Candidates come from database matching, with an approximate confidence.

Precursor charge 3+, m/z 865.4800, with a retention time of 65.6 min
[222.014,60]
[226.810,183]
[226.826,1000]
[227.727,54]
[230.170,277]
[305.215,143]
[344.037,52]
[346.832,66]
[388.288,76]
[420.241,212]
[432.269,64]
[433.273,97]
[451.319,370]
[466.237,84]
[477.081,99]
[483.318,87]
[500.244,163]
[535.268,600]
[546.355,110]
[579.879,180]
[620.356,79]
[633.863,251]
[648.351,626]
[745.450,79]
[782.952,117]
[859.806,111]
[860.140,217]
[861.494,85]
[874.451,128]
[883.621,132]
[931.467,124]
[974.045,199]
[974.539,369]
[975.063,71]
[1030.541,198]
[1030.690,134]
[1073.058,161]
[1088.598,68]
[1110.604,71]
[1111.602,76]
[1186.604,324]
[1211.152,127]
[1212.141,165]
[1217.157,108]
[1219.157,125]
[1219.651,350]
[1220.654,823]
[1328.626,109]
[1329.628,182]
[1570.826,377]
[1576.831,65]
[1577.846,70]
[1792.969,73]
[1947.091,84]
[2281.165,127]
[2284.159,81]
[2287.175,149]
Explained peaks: 451.319 [y1]; 883.621 [y2]; 1030.690 [y3]; 579.879 [y4++]; 782.952 [y7++]; 1947.091 [y11]; 974.045 [y11++]; 420.241 [b1]; 535.268 [b2]; 648.351 [b3]; 874.451 [b5]; 931.467 [b6]; 1030.541 [b7]; 620.356 [a3]; 859.806 [precursor-NH3+++]; 305.215 [cleaved tag]; 860.140 [precursor-NH3+++ isotope]; 974.539 [y11++ isotope]
Assignment: (tmtpro)-DDLPEGVYNEQFK(tmtpro)K(tmtpro) (99%)
Chemical formula: C99[13C]21H187N21[15N]6O35
Monoisotopic mass: 2593.4210 Da
Precursor neutral mass: 2593.418 Da

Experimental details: For digestion, trypsin was used. MS used: Orbitrap Fusion Lumos.